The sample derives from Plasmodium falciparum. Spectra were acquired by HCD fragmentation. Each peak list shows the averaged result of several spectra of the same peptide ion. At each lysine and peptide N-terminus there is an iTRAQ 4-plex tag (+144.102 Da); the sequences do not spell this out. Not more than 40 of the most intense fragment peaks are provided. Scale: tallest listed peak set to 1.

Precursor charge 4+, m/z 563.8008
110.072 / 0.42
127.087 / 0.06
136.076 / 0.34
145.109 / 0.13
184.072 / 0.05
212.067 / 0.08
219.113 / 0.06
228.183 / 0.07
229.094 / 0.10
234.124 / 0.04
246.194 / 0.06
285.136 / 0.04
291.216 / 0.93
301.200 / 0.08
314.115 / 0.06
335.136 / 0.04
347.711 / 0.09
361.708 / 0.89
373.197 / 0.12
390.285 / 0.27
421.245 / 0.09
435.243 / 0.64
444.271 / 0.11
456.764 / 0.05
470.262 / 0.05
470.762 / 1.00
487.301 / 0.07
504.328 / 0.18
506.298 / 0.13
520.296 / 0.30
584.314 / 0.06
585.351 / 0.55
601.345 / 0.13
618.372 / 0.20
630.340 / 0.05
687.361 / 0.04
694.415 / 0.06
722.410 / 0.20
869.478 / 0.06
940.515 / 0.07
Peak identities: y1 +K 291.216; y2 +V 390.285; y3 +N 504.328; y4 +N 618.372; b2 +NN 373.197; b4 +VL 585.351; b5 +H 722.410; b5²⁺ 361.708; b6 +F 869.478; b6²⁺ 435.243; b7 +A 940.515; b7²⁺ 470.762; b8²⁺ +V 520.296; b10²⁺ +YG 630.340; b11²⁺ +N 687.361; y3-NH3 487.301; y4-NH3 601.345; a3 444.271; a5 694.415; int FA 219.113; int NN 229.094; int HF 285.136; int YGN 335.136; Imm-H 110.072; Imm-Y 136.076; intact tag 145.109
Candidate: NNVLHFAVYGNNFNNVK
Reliability: 0.99